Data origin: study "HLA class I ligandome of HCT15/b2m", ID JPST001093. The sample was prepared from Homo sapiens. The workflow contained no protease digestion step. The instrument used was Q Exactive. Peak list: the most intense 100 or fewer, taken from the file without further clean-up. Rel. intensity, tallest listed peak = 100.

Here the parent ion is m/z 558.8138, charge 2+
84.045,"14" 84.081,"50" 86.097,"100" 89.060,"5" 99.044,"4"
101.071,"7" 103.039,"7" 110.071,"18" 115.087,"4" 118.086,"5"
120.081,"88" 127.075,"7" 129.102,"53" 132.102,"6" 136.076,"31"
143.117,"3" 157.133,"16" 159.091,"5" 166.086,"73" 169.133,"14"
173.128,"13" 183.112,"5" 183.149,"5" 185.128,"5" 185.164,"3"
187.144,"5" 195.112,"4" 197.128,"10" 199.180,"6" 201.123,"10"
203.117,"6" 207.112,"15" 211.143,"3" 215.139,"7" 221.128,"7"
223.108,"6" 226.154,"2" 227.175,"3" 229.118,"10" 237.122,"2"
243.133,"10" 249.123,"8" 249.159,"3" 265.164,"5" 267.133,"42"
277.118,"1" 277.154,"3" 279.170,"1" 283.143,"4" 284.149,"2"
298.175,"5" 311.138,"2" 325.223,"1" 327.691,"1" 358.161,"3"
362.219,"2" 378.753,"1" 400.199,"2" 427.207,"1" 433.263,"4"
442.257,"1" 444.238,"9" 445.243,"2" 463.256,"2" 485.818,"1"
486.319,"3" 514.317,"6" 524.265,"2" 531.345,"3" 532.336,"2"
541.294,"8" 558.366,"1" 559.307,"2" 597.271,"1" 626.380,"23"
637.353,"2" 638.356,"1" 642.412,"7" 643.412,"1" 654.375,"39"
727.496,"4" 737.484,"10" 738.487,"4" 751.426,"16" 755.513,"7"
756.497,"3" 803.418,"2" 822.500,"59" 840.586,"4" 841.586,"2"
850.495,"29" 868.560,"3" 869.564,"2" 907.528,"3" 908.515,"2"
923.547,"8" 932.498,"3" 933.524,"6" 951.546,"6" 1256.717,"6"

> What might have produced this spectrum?
AICRPLPVTF 0.99

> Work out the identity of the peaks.
166.09: y1 +F, 267.13: y2 +T, 463.26: y4 +PV, 932.50: y8, 185.13: b2 +AI, 444.24: b4 +CR, 541.29: b5 +P, 654.38: b6 +L, 327.69: b6^2, 751.43: b7 +P, 850.50: b8 +V, 951.55: b9 +T, 249.12: y2-18, 445.24: y4-18, 427.21: b4-17, 524.27: b5-17, 637.35: b6-17, 933.52: b9-18, 157.13: a2, 626.38: a6, 822.50: a8, 923.55: a9, 169.13: internal PV-28, 173.13: internal VT-28, 183.11: internal VT-18, 183.15: internal PL-28, 197.13: internal PV, 201.12: internal VT, 211.14: internal PL, 298.18: internal PVT, 86.10: imm. L/I, 120.08: imm. F, 638.36: b6-17 isotope

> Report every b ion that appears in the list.
b2, b4, b5, b6, b7, b8 and b9.